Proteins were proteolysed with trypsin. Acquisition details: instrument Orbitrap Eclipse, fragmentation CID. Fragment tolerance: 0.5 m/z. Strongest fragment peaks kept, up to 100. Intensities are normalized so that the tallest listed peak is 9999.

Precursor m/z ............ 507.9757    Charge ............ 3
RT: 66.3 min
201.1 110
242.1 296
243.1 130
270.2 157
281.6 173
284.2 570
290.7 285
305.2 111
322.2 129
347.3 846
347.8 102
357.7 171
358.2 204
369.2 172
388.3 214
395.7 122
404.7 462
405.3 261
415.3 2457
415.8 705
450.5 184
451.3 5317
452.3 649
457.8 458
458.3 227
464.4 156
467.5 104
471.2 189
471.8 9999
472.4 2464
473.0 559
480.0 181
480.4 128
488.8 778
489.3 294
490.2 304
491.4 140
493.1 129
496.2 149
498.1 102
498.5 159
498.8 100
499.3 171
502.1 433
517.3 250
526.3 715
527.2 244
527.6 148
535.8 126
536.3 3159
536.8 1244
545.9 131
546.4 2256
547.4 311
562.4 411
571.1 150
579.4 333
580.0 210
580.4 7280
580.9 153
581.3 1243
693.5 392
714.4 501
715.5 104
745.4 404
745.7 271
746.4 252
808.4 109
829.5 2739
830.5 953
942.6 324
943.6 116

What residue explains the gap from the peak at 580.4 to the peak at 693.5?
The gap amounts to 113.1; the matching residue is leucine or isoleucine (L/I) at residue mass 113.1.

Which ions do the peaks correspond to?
{"y1": 451.3, "y2": 580.4, "y2++": 290.7, "y3": 693.5, "y3++": 347.3, "y4++": 404.7, "y6++": 488.8, "b3": 546.4, "b5": 714.4, "b6": 829.5, "b7": 942.6, "b7++": 471.8, "b8++": 536.3, "y2-H2O": 562.4, "b2-H2O or b6++": 415.3, "y1 isotope": 452.3, "b3 isotope": 547.4, "b5 isotope": 715.5, "b6 isotope": 830.5, "b7 isotope": 943.6}

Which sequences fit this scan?
1. (tmtpro)-AGLPADIEK(tmtpro), 99%